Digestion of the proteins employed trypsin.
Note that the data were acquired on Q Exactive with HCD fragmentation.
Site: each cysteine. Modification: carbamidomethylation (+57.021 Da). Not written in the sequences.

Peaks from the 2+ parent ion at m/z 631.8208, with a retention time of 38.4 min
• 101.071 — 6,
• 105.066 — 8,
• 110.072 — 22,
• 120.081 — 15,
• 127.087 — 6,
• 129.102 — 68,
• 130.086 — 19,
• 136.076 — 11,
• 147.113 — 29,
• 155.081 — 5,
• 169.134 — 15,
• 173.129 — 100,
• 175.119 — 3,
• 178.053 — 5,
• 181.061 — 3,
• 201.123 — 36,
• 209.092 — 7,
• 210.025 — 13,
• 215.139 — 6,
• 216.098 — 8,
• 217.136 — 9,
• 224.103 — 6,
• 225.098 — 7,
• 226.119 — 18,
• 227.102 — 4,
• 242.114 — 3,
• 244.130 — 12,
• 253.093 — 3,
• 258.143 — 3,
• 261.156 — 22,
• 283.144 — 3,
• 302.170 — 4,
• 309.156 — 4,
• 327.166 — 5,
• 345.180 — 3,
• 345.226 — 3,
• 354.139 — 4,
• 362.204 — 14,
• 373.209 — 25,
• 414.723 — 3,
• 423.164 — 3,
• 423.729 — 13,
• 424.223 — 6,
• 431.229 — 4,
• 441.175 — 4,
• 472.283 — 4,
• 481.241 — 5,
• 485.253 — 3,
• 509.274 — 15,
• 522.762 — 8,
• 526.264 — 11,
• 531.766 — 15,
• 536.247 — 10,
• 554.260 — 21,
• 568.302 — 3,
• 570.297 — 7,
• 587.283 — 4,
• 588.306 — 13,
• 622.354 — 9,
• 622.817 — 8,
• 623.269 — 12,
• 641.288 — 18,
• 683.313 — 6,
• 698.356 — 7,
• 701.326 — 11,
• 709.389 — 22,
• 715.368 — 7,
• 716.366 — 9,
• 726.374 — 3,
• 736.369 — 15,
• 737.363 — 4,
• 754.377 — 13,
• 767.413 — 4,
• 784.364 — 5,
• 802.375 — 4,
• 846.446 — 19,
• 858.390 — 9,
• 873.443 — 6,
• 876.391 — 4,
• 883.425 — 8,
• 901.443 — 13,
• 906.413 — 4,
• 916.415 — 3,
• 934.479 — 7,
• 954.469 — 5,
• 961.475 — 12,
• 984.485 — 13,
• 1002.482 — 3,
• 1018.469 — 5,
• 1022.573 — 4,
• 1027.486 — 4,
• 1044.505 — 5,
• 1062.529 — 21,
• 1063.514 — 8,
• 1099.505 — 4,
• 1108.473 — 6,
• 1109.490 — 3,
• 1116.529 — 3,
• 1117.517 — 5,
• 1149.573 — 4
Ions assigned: y1 +K 147.11 | y2 +N 261.16 | y3 +T 362.20 | y4 +F 509.27 | y5 +L 622.35 | y6 +S 709.39 | y7 +H 846.45 | y7²⁺ 423.73 | y8 +D 961.48 | y8²⁺ 481.24 | y9 +T 1062.53 | y9²⁺ 531.77 | y10²⁺ +L 588.31 | b2 +SL 201.12 | b3 +T 302.17 | b5 +DH 554.26 | b6 +S 641.29 | b7 +L 754.38 | b8 +F 901.44 | b9 +T 1002.48 | b10 +N 1116.53 | y1-H2O 129.10 | y1-NH3 130.09 | y2-NH3 244.13 | y3-NH3 345.18 | y7-H2O²⁺ 414.72 | y9-H2O 1044.51 | y9-H2O²⁺ 522.76 | b5-H2O 536.25 | b7-H2O 736.37 | b8-H2O 883.43 | b9-H2O 984.49 | b10-NH3 1099.51 | a2 173.13 | a5 526.26 | a7 726.37 | a8 873.44 | parent-H2O²⁺ 622.82 | LT internal 215.14 | TN internal 216.10 | HS internal 225.10 | DH internal 253.09 | TDH internal 354.14 | TDHS internal 441.18 | HSLF internal 485.25 | immonium H 110.07 | immonium F 120.08
Top candidate: SLTDHSLFTNK, probability 99%
Monoisotopic mass: 1261.6303 Da; Error: -2.5 ppm; Share of listed intensity explained: 67%; Cleavages seen: 10 of 10; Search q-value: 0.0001; Order not fixed by the main ion series: none